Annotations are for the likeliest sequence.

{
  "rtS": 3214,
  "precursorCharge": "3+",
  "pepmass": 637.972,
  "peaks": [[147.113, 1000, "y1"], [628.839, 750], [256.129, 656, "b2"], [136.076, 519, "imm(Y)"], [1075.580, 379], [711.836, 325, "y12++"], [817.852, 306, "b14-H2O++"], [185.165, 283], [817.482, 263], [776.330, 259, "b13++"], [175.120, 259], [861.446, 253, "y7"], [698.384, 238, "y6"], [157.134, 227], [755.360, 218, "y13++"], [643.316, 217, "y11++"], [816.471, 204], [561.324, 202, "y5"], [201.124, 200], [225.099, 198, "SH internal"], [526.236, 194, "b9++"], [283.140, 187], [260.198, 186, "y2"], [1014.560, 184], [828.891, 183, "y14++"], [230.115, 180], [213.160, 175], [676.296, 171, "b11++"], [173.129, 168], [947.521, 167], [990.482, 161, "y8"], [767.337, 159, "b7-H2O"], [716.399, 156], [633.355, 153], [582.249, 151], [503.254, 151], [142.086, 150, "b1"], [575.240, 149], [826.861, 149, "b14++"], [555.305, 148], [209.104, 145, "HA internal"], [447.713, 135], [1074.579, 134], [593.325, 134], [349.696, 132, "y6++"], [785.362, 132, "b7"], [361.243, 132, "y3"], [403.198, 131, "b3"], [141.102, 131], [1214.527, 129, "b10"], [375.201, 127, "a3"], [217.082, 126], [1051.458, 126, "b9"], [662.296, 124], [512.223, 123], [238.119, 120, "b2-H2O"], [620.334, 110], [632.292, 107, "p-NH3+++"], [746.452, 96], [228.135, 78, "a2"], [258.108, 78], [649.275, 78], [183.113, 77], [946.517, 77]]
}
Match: [Formyl]-LNFSHGTHEYHAETIK - probable
Formula: C85H122N24O27
From protein: Pyruvate kinase PKM (Pkm, P52480)
Residues: 74-89
Neutral mass: 1910.894 Da

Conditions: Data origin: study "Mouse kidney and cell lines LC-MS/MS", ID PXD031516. The sample derives from Mus musculus. Sample conditions: genotype: wild type. Protein digestion was performed with trypsin. Fragmentation: HCD.